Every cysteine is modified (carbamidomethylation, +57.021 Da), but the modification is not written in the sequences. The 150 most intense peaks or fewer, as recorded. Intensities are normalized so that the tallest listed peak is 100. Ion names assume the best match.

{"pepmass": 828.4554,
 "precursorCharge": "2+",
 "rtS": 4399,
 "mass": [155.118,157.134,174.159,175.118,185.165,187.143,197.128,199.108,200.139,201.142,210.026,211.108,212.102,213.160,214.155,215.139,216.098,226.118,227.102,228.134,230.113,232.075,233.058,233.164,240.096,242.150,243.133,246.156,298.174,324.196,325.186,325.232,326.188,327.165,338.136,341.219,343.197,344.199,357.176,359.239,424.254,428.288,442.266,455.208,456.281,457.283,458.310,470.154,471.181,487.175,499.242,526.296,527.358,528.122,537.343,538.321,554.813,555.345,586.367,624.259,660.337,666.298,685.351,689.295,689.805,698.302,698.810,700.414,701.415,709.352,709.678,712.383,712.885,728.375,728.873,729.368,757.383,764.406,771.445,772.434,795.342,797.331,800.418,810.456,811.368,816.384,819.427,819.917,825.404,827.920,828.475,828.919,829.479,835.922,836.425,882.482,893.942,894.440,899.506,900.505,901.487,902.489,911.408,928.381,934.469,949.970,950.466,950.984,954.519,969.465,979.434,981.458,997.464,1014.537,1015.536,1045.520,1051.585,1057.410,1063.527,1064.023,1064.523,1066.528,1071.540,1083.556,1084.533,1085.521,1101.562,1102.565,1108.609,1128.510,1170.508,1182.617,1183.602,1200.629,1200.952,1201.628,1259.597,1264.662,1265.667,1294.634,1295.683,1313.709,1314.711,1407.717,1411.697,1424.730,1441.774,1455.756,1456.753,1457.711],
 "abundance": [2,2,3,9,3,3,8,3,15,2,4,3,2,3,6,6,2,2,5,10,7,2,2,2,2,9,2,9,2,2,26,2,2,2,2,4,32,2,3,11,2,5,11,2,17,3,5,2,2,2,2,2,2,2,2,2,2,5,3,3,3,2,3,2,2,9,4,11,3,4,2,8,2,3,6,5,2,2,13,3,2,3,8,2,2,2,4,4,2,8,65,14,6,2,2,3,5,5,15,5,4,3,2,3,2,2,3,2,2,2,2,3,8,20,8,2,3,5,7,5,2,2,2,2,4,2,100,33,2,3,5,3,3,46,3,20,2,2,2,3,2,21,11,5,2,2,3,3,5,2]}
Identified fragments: 175.118 is y1 +R, 246.156 is y2 +A, 359.239 is y3 +L, 458.310 is y4 +V, 586.367 is y5 +Q, 700.414 is y6 +N, 771.445 is y7 +A, 899.506 is y8 +Q, 1014.537 is y9 +D, 1101.562 is y10 +S, 1200.629 is y11 +V, 1313.709 is y12 +L, 1441.774 is y13 +Q, 215.139 is b2 +IT, 343.197 is b3 +Q, 456.281 is b4 +L, 555.345 is b5 +V, 882.482 is y8-NH3, 1083.556 is y10-H2O, 1084.533 is y10-NH3, 1182.617 is y11-H2O, 1183.602 is y11-NH3, 712.383 is y13-H2O^2, 197.128 is b2-H2O, 325.186 is b3-H2O, 537.343 is b5-H2O, 538.321 is b5-NH3, 187.143 is a2, 428.288 is a4, 527.358 is a5, 185.165 is int(LV-CO), 200.139 is int(QV-CO), 212.102 is int(TQ-H2O), 213.160 is int(LV), 214.155 is int(QL-CO), 228.134 is int(QV), 230.113 is int(TQ), 242.150 is int(QL), 341.219 is int(QLV), 442.266 is int(TQLV), 201.142 is int(QV-CO) M+1, 326.188 is b3-H2O M+1, 344.199 is b3 M+1, 457.283 is b4 M+1, 701.415 is y6 M+1, 712.885 is y13-H2O^2 M+1, 900.505 is y8 M+1, 1015.536 is y9 M+1, 1102.565 is y10 M+1, 1201.628 is y11 M+1, 1314.711 is y12 M+1
Potential peptides: {"ITQLVSDQANQVLAR": "99%"}
PTMs: none; Calculated monoisotopic mass: 1654.9002 Da; Neutral mass: 1654.896 Da

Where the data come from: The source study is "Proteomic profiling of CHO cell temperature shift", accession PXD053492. Species of origin: Cricetulus griseus. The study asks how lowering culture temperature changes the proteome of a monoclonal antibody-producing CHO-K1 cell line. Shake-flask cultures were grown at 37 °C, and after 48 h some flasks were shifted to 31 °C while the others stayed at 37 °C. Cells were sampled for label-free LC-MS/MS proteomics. Sample conditions: strain: CHO-K1 (monoclonal antibody producing); material: cells; medium: SFM-II; treatment: 37 °C (no shift). The proteins were cleaved with trypsin. Setup: Orbitrap Eclipse, HCD.